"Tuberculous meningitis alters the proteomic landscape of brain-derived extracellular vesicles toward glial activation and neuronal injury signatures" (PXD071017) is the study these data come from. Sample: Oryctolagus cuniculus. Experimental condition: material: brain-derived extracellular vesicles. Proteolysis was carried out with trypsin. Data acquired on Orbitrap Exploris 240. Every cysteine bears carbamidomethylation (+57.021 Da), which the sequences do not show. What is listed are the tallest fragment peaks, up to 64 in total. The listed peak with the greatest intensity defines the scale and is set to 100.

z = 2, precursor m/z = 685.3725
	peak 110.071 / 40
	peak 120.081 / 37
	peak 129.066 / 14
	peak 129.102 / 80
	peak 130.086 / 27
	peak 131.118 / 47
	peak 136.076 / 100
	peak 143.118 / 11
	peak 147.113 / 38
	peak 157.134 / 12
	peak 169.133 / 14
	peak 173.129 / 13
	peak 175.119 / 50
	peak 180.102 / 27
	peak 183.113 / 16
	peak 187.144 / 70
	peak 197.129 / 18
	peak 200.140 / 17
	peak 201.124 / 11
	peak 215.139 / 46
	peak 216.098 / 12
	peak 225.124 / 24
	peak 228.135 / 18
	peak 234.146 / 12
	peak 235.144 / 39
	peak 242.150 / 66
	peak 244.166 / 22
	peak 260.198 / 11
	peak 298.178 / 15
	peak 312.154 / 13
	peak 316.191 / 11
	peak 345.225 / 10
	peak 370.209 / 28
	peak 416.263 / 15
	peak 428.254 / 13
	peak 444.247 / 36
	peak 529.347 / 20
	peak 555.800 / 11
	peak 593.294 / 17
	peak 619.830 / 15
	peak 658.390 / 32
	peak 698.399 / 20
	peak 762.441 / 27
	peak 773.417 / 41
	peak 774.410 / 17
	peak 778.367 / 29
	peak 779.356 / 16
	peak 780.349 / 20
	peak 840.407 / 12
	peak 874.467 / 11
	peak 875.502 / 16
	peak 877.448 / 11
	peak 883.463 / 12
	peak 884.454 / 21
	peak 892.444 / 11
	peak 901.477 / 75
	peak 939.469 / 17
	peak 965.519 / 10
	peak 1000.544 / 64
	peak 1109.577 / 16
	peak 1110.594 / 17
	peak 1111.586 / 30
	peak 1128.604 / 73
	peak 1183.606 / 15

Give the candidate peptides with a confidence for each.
{"LQQVQDELAGLR": 0.99}

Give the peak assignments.
175.119 y1 +R, 345.225 y3 +GL, 416.263 y4 +A, 529.347 y5 +L, 658.390 y6 +E, 773.417 y7 +D, 901.477 y8 +Q, 1000.544 y9 +V, 1128.604 y10 +Q, 242.150 b2 +LQ, 370.209 b3 +Q, 883.463 y8-H2O, 884.454 y8-NH3, 1110.594 y10-H2O, 1111.586 y10-NH3, 555.800 y10-H2O++, 619.830 y11-H2O++, 225.124 b2-NH3

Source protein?
CAP-Gly domain containing linker protein 2 (CLIP2, G1TE60), residues 693 to 704.

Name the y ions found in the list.
y1, y3, y4, y5, y6, y7, y8, y9 and y10.